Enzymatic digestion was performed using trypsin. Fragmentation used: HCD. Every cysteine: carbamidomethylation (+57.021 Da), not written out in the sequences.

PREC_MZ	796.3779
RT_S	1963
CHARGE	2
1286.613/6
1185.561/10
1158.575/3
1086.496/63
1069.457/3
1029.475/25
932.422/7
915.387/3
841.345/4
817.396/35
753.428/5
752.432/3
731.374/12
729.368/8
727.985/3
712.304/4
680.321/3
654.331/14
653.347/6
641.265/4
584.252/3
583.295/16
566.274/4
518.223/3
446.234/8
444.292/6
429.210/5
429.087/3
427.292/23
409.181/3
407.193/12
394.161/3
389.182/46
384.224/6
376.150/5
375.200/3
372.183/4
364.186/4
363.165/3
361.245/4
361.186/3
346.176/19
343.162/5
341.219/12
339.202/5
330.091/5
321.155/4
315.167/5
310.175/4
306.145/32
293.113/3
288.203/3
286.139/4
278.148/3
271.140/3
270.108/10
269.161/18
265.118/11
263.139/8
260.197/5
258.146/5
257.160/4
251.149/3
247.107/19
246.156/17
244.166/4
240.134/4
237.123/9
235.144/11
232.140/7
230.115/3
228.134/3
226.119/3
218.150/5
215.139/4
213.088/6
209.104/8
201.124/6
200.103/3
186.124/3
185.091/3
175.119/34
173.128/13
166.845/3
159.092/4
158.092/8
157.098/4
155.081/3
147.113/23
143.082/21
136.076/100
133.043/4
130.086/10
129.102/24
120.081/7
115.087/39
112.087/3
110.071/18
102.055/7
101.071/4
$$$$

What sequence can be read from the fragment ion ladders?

Neutral mass 1590.741 Da (precursor m/z 796.3779, 2+).

y ions: C-terminus first, starting mass water plus a proton (19.018):
y1 175.119: +156.101 = R
y2 246.156: +71.037 = A
y3 375.200: +129.044 = E
y4 446.234: +71.034 = A
y5 583.295: +137.061 = H
y6 654.331: +71.036 = A
y7 817.396: +163.065 = Y
y8 932.422: +115.026 = D
y9 1029.475: +97.053 = P
y10 1086.496: +57.021 = G
y11 1185.561: +99.065 = V
y12 1286.613: +101.052 = T
Subtracting the last y ion from MH+: 305.14 = a stretch that the mass alone does not identify

Beginning at a proton (1.007), read the b ions from the N-terminus:
b? 143.082: +142.075 = a mass that would fit A + A
b? 306.145: +163.063 = Y
b? 407.193: +101.048 = T

Combined: [142.075 Da]YTVGPDYAHAEAR. These steps give only the mass of each gap.

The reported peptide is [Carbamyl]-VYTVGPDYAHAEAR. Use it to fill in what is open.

142.075 Da is [Carbamyl]-V, whose residues add up to 142.074.
Total: 1590.743 Da calculated, 1590.741 Da from the precursor.

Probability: 99%
Annotation:
175.119	y1
246.156	y2
375.200	y3
446.234	y4
583.295	y5
654.331	y6
817.396	y7
932.422	y8
1029.475	y9
1086.496	y10
1185.561	y11
1286.613	y12
143.082	b1
306.145	b2
407.193	b3
158.092	y1-NH3
429.210	y4-NH3
915.387	y8-NH3
389.182	b3-H2O
115.087	a1
278.148	a2
129.102	int. VG-CO
155.081	int. GP
157.098	int. VG
173.128	int. TV-CO
185.091	int. PD-CO
201.124	int. TV
209.104	int. AH
213.088	int. PD
237.123	int. YT-CO
240.134	int. TVG-H2O
247.107	int. YT-H2O
258.146	int. TVG
265.118	int. YT
270.108	int. GPD
346.176	int. YTV-H2O
364.186	int. YTV
376.150	int. PDY
409.181	int. AHAE
102.055	immonium E
110.071	immonium H
112.087	immonium R-NH3
136.076	immonium Y